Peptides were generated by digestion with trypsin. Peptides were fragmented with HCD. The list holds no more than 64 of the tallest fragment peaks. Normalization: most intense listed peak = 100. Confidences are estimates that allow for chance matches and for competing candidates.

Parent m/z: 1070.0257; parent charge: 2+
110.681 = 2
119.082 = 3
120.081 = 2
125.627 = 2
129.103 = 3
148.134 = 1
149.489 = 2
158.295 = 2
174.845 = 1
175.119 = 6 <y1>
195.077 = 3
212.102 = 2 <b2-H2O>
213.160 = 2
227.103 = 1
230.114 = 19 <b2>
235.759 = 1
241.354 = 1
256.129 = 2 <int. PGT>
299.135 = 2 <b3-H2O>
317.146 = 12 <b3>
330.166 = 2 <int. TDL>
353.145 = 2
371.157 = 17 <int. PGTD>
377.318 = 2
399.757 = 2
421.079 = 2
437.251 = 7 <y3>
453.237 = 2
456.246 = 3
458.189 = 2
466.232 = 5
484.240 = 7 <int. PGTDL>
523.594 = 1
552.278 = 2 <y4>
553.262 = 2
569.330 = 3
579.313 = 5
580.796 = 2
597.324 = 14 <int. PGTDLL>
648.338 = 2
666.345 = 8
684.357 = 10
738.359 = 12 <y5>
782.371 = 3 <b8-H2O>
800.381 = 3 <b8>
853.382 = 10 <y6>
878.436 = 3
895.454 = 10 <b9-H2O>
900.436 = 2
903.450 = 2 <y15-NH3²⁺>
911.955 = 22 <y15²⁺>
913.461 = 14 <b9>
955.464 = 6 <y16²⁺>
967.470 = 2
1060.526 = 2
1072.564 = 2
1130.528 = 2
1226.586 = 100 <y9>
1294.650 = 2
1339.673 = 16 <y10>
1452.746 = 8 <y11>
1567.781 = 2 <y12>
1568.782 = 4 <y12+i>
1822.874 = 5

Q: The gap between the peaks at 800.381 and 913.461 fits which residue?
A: The gap is 113.080, which matches leucine or isoleucine (L/I), residue mass 113.084.

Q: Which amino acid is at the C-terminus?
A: Arginine, i.e. R.

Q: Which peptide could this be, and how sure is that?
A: TQSPGTDLLPYLDWDYVR - 99%

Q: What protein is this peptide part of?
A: Protein Shroom1 (SHROOM1, Q2M3G4), residues 47 to 64.

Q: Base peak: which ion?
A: The peak at m/z 1226.586 comes from y9, that is, the last 9 residues (PYLDWDYVR), charge 1+.

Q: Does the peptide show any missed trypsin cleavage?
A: No site was missed.

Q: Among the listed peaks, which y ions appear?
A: y1, y3, y4, y5, y6, y9, y10, y11, y12, y15 and y16.